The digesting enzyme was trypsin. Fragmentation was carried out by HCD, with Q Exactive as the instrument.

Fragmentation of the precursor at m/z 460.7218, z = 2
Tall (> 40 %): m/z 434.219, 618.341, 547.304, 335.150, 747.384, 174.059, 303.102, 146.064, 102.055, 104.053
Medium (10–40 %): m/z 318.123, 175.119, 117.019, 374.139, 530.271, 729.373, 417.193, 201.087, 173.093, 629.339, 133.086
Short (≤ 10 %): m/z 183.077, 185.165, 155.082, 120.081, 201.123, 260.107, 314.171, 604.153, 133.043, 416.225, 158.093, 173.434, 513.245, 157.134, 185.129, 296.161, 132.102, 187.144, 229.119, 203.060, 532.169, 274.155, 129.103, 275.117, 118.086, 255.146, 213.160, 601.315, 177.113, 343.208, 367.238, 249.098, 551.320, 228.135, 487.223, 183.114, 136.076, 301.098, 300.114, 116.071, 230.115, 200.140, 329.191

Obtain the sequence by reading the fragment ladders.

Precursor (2+) at m/z 460.7218: neutral mass 919.429 Da.

Starting from water plus a proton (19.018), the y series reads from the C-terminus:
y1 175.119: +156.101 = R
y2 335.150: +160.031 = C(+57.02)
y3 434.219: +99.069 = V
y4 547.304: +113.085 = L/I
y5 618.341: +71.037 = A
y6 747.384: +129.043 = E
MH+ minus the last y ion: 173.05 = M with the terminal +42.01

b series, N-terminal end first, starting from the mass of a proton (1.007):
b1 174.059: +173.052 = M with the terminal +42.01
b2 303.102: +129.043 = E
b3 374.139: +71.037 = A
b4 487.223: +113.084 = L/I
Gap from the last b ion to MH+ - H2O: 415.20 = a gap that this step does not resolve

Record: peptide (+42.01)-MEALVC(+57.02)R, matched; mass 919.426 Da, calculated. Caveat: nothing in these steps tells L from I.

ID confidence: 0.99
Assigned peaks: 102.055: imm E, 104.053: imm M, 133.043: imm C(cam), 146.064: a1+, 157.134: int AL-CO, 158.093: y1-NH3+, 173.093: int EA-CO, 174.059: b1+, 175.119: y1+, 183.077: int EA-H2O, 185.129: int AL, 185.165: int LV-CO, 201.087: int EA, 213.160: int LV, 260.107: int VC(+57.02), 274.155: y4++, 296.161: int EAL-H2O, 303.102: b2+, 314.171: int EAL, 318.123: y2-NH3+, 335.150: y2+, 374.139: b3+, 417.193: y3-NH3+, 434.219: y3+, 487.223: b4+, 547.304: y4+, 601.315: y5-NH3+, 618.341: y5+, 729.373: y6-H2O+, 747.384: y6+